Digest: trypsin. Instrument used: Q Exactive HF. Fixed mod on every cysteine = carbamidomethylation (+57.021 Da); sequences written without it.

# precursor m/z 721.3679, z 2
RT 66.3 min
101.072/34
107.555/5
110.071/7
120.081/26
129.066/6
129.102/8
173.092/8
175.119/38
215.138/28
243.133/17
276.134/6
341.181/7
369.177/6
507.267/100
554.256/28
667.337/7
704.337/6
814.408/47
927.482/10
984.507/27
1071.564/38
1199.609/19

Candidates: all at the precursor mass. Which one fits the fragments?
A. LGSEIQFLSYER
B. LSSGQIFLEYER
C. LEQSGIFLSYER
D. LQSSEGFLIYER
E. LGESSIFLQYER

The answer is C.

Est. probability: 99%
Identified fragments:
- 175.119: y1
- 554.256: y4
- 667.337: y5
- 814.408: y6
- 927.482: y7
- 984.507: y8
- 1071.564: y9
- 1199.609: y10
- 243.133: b2
- 215.138: a2
- 101.072: imm Q
- 120.081: imm F